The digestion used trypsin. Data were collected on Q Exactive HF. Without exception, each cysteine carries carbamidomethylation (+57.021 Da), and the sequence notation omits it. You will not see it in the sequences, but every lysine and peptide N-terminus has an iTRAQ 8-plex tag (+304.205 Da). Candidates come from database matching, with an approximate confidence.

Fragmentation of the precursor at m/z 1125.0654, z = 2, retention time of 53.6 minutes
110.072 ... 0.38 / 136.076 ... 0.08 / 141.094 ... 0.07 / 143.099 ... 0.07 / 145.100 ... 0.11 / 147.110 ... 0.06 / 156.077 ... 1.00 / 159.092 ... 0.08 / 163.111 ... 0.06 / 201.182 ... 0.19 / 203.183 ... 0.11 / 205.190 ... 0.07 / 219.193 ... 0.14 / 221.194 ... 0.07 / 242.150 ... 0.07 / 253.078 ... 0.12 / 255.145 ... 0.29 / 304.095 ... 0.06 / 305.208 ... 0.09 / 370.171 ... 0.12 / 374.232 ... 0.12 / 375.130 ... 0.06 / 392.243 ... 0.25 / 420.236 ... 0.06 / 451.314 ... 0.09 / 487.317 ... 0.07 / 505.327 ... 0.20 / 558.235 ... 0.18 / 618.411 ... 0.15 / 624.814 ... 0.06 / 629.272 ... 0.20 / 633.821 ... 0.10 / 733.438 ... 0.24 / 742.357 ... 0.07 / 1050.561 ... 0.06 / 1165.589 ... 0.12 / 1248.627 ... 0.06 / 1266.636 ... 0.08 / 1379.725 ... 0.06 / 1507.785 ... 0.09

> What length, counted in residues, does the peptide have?
Its length is 18 residues.

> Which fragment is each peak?
110.072 -> Imm-H; 156.077 -> y1; 242.150 -> internal LQ; 255.145 -> y2; 304.095 -> internal GMD; 370.171 -> y3; 375.130 -> internal AGMD; 392.243 -> b1; 487.317 -> b2-H2O; 505.327 -> b2; 558.235 -> y5; 618.411 -> b3; 629.272 -> y6; 733.438 -> b4; 742.357 -> y7; 1050.561 -> b7; 1165.589 -> b8; 1248.627 -> b9-H2O; 1266.636 -> b9; 1379.725 -> b10; 1507.785 -> b11

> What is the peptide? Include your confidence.
SIIDSTEDTLQIAGMDVH [0.99]

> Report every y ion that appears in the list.
y1, y2, y3, y5, y6 and y7.

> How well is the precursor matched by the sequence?
The error is -1.7 ppm relative to the theoretical m/z of 1125.0673.

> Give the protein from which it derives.
Replication protein A C-terminal domain-containing protein (C7M84_018617, A0A3R7LUP6), residues 59 to 76.